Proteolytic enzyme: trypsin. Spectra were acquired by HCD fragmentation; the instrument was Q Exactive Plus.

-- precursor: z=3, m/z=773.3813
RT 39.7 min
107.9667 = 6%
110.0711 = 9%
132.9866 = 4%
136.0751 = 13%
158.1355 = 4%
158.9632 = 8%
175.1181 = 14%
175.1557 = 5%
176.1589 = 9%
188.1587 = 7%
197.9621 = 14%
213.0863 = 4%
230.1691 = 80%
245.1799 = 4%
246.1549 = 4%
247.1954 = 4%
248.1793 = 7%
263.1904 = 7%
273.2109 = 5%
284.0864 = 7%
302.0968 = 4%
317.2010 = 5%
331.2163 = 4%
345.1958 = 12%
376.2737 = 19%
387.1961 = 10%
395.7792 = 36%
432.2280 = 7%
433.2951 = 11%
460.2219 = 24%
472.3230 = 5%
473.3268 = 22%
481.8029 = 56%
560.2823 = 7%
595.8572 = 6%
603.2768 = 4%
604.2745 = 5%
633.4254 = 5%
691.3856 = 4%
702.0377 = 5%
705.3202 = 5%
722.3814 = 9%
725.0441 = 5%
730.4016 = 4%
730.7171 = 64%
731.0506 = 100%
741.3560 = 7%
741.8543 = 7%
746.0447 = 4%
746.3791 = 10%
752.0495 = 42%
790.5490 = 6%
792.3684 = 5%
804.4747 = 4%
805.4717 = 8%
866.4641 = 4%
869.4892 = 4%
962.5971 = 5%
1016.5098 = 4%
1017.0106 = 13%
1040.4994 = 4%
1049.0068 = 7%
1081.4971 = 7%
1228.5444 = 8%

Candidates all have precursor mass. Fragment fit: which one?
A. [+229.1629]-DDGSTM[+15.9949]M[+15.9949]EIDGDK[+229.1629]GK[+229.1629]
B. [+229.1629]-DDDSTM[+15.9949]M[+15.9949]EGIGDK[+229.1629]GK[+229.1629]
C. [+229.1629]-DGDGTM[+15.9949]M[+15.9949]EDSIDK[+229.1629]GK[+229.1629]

Candidate A.

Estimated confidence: 99%
Annotated peaks: 376.2737: y1, 433.2951: y2, 790.5490: y3, 395.7792: y3++, 962.5971: y5, 481.8029: y5++, 595.8572: y7++, 345.1958: b1, 460.2219: b2, 604.2745: b4, 705.3202: b5, 317.2010: a1, 432.2280: a2, 752.0495: prec-CH4SO+++, 230.1691: whole tag